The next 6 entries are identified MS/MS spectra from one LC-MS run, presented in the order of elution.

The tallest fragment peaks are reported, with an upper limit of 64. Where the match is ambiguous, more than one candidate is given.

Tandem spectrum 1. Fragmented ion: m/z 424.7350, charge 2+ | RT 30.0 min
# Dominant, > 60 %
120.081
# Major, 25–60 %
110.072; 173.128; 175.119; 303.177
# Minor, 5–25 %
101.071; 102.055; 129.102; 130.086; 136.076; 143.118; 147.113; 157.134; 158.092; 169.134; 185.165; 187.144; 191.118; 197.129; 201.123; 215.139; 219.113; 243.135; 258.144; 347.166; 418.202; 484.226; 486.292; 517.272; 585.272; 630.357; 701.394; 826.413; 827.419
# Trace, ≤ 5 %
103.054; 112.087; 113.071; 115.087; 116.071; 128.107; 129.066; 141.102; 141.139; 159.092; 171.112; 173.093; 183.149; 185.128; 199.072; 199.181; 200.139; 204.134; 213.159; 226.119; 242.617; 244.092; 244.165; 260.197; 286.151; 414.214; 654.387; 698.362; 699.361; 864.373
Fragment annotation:
- 175.119: y1 +R
- 303.177: y2 +Q
- 418.202: y3 +D
- 517.272: y4 +V
- 630.357: y5 +L
- 701.394: y6 +A
- 219.113: b2 +FA
- 158.092: y1-17
- 286.151: y2-17
- 191.118: a2
- 157.134: AL-28 internal
- 185.128: AL internal
- 185.165: LV-28 internal
- 213.159: LV internal
- 244.092: DQ internal
- 101.071: Q immonium
- 112.087: R-17 immonium
- 120.081: F immonium
Peptide: FALVDQR - very likely, 95%
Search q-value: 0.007 | Source protein: Pogo transposable element with KRAB domain (POGK, Q9P215) | Observed mass: 847.455 Da
Probable second peptide in the scan: LESLGALTHGDR (3+, m/z 423.56): b2 243.135, y3 347.166, y4 484.226, y5 585.272, y6 698.362, y8 826.413

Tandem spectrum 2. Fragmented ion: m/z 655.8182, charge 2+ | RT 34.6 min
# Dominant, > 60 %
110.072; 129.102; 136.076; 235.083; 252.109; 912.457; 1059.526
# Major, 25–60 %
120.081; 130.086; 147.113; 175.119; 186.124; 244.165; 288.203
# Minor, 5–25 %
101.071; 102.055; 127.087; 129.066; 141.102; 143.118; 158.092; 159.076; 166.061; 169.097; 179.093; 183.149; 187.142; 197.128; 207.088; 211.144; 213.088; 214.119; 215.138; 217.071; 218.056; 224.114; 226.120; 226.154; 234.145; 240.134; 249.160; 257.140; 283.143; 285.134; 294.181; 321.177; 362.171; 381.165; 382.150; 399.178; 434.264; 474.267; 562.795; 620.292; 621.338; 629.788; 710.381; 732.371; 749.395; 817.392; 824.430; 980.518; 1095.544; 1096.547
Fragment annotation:
- 175.119: y1 +R
- 288.203: y2 +I
- 474.267: y4 +GE
- 621.338: y5 +F
- 749.395: y6 +Q
- 912.457: y7 +Y
- 1059.526: y8 +F
- 252.109: b2 +NH
- 399.178: b3 +F
- 158.092: y1-17
- 732.371: y6-17
- 235.083: b2-17
- 381.165: b3-18
- 382.150: b3-17
- 224.114: a2
- 257.140: HF-28 internal
- 285.134: HF internal
- 101.071: Q immonium
- 102.055: E immonium
- 110.072: H immonium
- 120.081: F immonium
- 136.076: Y immonium
Peptide: NHFYQFGEIR - near certain, 99%
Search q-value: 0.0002 | Source protein: Pre-mRNA-splicing factor RBM22 (RBM22, Q9NW64) | Observed mass: 1309.622 Da

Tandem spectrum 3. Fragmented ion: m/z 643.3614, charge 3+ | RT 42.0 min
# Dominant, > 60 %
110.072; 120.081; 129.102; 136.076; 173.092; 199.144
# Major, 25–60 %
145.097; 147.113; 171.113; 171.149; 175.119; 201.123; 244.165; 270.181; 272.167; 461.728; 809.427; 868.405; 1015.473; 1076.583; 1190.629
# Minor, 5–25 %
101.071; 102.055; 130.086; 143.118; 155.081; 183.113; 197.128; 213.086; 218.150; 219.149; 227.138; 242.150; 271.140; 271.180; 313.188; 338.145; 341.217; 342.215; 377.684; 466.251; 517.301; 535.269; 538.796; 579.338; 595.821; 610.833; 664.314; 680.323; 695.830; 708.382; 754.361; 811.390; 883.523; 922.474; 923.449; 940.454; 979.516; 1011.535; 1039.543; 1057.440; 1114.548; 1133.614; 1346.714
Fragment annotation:
- 175.119: y1 +R
- 272.167: y2 +P
- 466.251: y4 +GH
- 579.338: y5 +L
- 708.382: y6 +E
- 809.427: y7 +T
- 979.516: y9 +GL
- 1076.583: y10 +P
- 538.796: y10^2
- 1133.614: y11 +G
- 1190.629: y12 +G
- 595.821: y12^2
- 1346.714: y14 +GV
- 199.144: b2 +VV
- 270.181: b3 +A
- 171.149: a2
- 242.150: AVA internal
- 271.140: AAAG internal
- 313.188: AVAA internal
- 341.217: VAVA internal
- 102.055: E immonium
- 110.072: H immonium
Peptide: VVAVAAAGVGGPGLTELGHPR - near certain, 99%
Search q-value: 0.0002 | Source protein: Transcription factor Gibbin (AHDC1, Q5TGY3) | Observed mass: 1927.062 Da

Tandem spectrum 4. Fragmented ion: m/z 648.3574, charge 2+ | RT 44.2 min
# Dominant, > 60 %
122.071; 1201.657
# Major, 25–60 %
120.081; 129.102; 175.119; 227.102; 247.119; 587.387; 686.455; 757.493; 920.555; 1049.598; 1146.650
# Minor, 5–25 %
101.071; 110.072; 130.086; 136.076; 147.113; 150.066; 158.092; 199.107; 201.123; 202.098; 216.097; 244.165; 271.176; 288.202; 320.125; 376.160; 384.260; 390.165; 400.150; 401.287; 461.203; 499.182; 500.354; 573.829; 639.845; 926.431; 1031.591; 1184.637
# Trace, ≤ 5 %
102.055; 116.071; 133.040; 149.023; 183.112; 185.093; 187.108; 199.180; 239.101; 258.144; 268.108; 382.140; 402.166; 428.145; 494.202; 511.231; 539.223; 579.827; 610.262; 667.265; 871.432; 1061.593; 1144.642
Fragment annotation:
- 147.113: y1 +K
- 587.387: y5
- 686.455: y6 +V
- 757.493: y7 +A
- 539.223: b5
- 610.262: b6 +A
- 129.102: y1-18
- 130.086: y1-17
- 201.123: y2-17
- 639.845: prec-17^2
- 101.071: Q immonium
Peptide: [-17.0265]-QQNNAAVKIQAK - very likely, 90%
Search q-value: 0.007 | Source protein: Leucine-rich repeat- and IQ domain-containing protein 1 (LRRIQ1, Q96JM4) | Observed mass: 1294.700 Da

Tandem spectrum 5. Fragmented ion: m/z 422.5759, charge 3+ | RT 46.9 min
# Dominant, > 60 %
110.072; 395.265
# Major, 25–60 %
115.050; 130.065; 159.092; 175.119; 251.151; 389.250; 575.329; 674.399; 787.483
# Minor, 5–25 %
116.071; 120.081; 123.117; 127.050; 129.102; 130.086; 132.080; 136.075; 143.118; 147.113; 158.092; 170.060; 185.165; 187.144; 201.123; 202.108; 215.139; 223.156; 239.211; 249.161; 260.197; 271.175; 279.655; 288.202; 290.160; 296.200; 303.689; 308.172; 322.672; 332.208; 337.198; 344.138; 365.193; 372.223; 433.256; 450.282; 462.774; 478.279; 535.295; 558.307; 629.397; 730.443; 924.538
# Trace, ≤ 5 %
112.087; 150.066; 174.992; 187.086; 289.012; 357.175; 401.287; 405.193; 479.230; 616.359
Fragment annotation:
- 175.119: y1 +R
- 288.202: y2 +L
- 389.250: y3 +T
- 575.329: y4 +W
- 674.399: y5 +V
- 787.483: y6 +L
- 924.538: y7 +H
- 462.774: y7^2
- 115.050: b2 +GG
- 479.230: b6
- 158.092: y1-17
- 271.175: y2-17
- 372.223: y3-17
- 558.307: y4-17
- 279.655: y4-17^2
- 187.144: TL-28 internal
- 215.139: TL internal
- 223.156: LH-28 internal
- 251.151: LH internal
- 308.172: GLH internal
- 365.193: GGLH internal
- 110.072: H immonium
- 112.087: R-17 immonium
- 159.092: W immonium
Peptide: GGGGLHLVWTLR - near certain, 99%
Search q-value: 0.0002 | Source protein: Paired box protein Pax-2 (PAX2, Q02962) | Observed mass: 1264.706 Da

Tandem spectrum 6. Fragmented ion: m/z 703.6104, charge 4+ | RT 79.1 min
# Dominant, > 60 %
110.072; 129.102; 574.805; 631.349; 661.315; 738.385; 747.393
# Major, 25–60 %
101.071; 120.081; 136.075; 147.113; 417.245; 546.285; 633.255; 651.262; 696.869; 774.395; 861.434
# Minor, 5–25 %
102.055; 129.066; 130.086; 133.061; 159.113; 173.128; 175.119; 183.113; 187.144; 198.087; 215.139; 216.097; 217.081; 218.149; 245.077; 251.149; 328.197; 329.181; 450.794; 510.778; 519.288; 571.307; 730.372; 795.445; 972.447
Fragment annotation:
- 147.113: y1 +K
- 218.149: y2 +A
- 417.245: y4 +AQ
- 546.285: y5 +E
- 661.315: y6 +D
- 774.395: y7 +L
- 861.434: y8 +S
- 510.778: b9^2
- 574.805: b10^2 +Q
- 631.349: b11^2 +I
- 696.869: b12^2 +M
- 747.393: b13^2 +T
- 129.102: y1-18
- 130.086: y1-17
- 328.197: y3-18
- 329.181: y3-17
- 120.081: b2-18^2
- 738.385: b13-18^2
- 187.144: TI-28 internal
- 198.087: QS-18 internal
- 215.139: TI internal
- 216.097: QS internal
- 217.081: TD internal
- 245.077: DE internal
- 251.149: LH internal
- 101.071: Q immonium
- 102.055: E immonium
- 110.072: H immonium
Peptide: KQDIGDILHQIMTITDQSLDEAQAK - near certain, 99%
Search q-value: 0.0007 | Source protein: Pre-B-cell leukemia transcription factor 3 (PBX3, P40426) | Observed mass: 2810.412 Da

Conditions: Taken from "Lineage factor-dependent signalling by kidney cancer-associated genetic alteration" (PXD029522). Biological source: Homo sapiens. Sample conditions: material: cells; health: clear cell renal cell carcinoma; treatment: anti-PAX8 pull-down. The protease here was trypsin. Instrument: Q Exactive; fragmentation: HCD.